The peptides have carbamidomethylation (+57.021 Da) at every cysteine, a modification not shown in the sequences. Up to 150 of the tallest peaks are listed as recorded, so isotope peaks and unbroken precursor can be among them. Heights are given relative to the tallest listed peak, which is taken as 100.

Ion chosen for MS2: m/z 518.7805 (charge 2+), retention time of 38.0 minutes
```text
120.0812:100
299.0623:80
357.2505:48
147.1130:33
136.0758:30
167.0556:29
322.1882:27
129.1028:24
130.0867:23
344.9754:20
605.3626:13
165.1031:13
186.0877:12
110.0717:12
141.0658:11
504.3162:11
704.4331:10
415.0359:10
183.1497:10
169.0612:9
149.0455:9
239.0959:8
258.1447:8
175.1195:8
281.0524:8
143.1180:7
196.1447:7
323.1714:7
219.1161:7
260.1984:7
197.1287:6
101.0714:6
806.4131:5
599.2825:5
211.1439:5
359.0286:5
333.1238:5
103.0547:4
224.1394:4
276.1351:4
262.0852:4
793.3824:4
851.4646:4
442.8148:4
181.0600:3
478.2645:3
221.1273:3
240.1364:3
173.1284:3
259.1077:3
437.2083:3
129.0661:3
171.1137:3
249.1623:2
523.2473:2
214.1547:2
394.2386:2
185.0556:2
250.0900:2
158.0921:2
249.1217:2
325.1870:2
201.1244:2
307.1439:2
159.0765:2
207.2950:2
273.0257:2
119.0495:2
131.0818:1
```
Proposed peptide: ANM[+15.9949]VTFPLK
Probability correct: 99%
Modifications: oxidation on M3
Elemental formula: C47H77N11O13S
Calculated mass: 1035.5423 Da
Intensity explained: 41%
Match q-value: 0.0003
From protein: Small ribosomal subunit protein uS5 (rpsE, S5ZXB6)
Residues: 76-84
Measured neutral mass: 1035.546 Da
Labelled peaks: 147.1130 -> y1, 260.1984 -> y2, 357.2505 -> y3, 504.3162 -> y4, 605.3626 -> y5, 704.4331 -> y6, 851.4646 -> y7, 186.0877 -> b2, 333.1238 -> b3, 129.1028 -> y1-H2O, 130.0867 -> y1-NH3, 169.0612 -> b2-NH3, 158.0921 -> a2, 120.0812 -> imm F

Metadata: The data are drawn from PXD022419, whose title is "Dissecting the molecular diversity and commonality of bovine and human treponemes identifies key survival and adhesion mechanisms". The proteins had been digested by trypsin. MS instrument: Q Exactive.